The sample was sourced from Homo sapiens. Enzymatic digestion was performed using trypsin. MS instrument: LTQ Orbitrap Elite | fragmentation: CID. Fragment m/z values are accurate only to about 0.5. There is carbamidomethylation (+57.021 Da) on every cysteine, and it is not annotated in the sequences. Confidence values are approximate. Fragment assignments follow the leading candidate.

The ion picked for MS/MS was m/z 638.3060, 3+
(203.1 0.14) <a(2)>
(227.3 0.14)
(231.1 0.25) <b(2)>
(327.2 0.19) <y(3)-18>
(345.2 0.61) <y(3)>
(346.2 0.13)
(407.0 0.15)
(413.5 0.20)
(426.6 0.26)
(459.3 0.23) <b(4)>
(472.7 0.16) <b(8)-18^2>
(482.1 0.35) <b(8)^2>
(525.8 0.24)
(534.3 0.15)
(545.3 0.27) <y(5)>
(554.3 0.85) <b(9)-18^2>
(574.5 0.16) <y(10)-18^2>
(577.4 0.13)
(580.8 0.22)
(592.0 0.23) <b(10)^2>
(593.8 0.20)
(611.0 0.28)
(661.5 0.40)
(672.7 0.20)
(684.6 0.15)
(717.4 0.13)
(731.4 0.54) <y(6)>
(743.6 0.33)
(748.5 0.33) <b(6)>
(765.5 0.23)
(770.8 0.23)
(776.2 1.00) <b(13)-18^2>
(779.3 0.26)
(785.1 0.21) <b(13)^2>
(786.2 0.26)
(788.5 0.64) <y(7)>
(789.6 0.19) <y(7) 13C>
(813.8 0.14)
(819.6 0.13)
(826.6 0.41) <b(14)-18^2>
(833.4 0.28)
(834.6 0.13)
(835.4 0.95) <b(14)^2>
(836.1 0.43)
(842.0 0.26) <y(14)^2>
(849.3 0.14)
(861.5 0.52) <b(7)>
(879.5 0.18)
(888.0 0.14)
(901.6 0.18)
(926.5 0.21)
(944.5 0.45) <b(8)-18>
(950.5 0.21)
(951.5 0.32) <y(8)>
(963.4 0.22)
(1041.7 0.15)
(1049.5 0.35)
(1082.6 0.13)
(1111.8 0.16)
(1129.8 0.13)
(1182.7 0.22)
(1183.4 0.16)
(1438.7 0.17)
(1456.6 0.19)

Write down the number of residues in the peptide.
16 amino acid residues.

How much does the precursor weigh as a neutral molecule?
(m/z − 1.00728) × 3 = 1911.896 Da.

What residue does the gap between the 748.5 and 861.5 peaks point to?
A difference of 113.0 is observed; it matches leucine or isoleucine (L/I), residue mass 113.1.

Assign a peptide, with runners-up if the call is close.
- TEEVECLTYGWSLTPK	99%

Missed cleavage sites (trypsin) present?
None.

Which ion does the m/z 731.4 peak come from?
The signal at m/z 731.4 is annotated y(6): the last 6 residues (WSLTPK), charge 1+.